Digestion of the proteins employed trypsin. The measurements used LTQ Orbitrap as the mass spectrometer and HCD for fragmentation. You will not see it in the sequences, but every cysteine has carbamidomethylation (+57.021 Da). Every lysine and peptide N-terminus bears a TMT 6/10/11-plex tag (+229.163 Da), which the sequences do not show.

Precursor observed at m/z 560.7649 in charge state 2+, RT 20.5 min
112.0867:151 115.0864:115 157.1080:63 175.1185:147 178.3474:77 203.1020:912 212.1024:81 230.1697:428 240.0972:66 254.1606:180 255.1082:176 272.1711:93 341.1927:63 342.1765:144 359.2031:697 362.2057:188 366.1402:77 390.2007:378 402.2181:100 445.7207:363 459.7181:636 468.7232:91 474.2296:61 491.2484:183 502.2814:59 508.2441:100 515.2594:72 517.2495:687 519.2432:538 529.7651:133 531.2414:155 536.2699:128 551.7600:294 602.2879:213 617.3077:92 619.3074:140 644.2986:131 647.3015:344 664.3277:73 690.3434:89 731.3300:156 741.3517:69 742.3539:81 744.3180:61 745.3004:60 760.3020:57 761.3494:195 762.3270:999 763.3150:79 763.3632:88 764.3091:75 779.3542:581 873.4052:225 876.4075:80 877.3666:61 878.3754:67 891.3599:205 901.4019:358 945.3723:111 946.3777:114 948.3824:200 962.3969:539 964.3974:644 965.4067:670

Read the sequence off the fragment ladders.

The precursor ion (m/z 560.7649, charge 2+) has a neutral mass of 1119.515 Da.

We read the y series from the C-terminus, starting from water plus a proton (19.018):
y2 203.1020: +184.0842 = a gap that may be P + S (this step gives no order)
y3 359.2031: +156.1011 = R
y4 474.2296: +115.0265 = D
y5 602.2879: +128.0583 = Q
y6 731.3300: +129.0421 = E
Gap from the last y ion to MH+: 389.19 = C(+57.02) with the terminal +229.16

Take a proton (1.007) as the start and read the b series from the N-terminus:
b1 390.2007: +389.1934 = C(+57.02) with the terminal +229.16
b2 519.2432: +129.0425 = E
b3 647.3015: +128.0583 = Q
b4 762.3270: +115.0255 = D
End of the b ladder to MH+ - H2O: 340.18 = a gap of unknown composition

These steps get as far as CEQDR[184.0842], leaving the gaps open.

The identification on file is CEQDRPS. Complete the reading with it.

Gap 184.0842 -> PS (184.085)
Total: 1119.518 Da calculated, 1119.515 Da from the precursor.

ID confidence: 0.99
Labelled peaks:
112.0867,imm(R-NH3)
203.1020,y2
230.1697,tag ion
254.1606,int(RP)
341.1927,y3-H2O
342.1765,y3-NH3
359.2031,y3
362.2057,a1
390.2007,b1
459.7181,b5²⁺
474.2296,y4
491.2484,a2
508.2441,b6²⁺
519.2432,b2
551.7600,prec-H2O²⁺
602.2879,y5
619.3074,a3
647.3015,b3
731.3300,y6
744.3180,b4-H2O
745.3004,b4-NH3
762.3270,b4
901.4019,b5-NH3